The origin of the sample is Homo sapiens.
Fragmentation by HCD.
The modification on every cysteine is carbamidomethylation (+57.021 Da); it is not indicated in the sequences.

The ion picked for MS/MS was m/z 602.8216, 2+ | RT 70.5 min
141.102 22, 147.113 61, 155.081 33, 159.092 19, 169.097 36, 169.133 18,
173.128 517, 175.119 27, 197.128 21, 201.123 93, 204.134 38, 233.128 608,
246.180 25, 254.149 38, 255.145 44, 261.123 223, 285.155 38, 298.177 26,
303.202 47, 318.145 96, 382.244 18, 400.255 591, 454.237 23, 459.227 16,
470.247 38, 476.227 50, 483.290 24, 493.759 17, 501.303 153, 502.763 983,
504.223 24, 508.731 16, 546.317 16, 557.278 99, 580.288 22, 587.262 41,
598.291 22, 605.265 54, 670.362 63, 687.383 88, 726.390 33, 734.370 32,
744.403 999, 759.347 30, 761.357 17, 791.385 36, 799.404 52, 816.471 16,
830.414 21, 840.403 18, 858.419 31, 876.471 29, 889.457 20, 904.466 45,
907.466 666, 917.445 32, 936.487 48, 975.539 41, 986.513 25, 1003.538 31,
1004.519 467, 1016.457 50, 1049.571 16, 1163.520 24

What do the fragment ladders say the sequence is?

For precursor m/z 602.8216 and charge 2+: neutral mass 1203.629 Da.

y fragments, read from the C-terminus, starting with one water and one proton (19.018):
y1 147.113: +128.095 = K
y2 246.180: +99.067 = V
y3 303.202: +57.022 = G
y4 400.255: +97.053 = P
y5 501.303: +101.048 = T
y6 687.383: +186.080 = W
y7 744.403: +57.020 = G
y8 907.466: +163.063 = Y
y9 1004.519: +97.053 = P
The last y ion falls 200.12 short of MH+, which corresponds to possibly L/I + S, or T + V

b ions: N-terminus first, starting mass one proton (1.007):
b2 201.123: +200.116 = possibly L/I + S, or T + V
b3 298.177: +97.054 = P

Partial sequence: <gap 200.116>PYGWTPGVK.

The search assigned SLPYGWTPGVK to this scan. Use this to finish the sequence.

SL weighs 200.116, for the gap of 200.116.
Total: 1203.629 Da calculated, 1203.629 Da from the precursor.

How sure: almost certain
Fragment matches: y7 at 744.40; y9++ at 502.76; y8 at 907.47; internal PY-CO at 233.13; y4 at 400.26; a2 at 173.13; y9 at 1004.52; internal PY at 261.12; y5 at 501.30; internal PYG at 318.15; b2 at 201.12; y6 at 687.38; y1 at 147.11; y3 at 303.20; internal PGV at 254.15; y7-H2O at 726.39; internal PG at 155.08; b3 at 298.18; y2 at 246.18; y9-H2O at 986.51; y5-H2O at 483.29; internal PYGW at 504.22; y8++ at 454.24; y8-H2O at 889.46; imm W at 159.09; y4-H2O at 382.24; y9-H2O++ at 493.76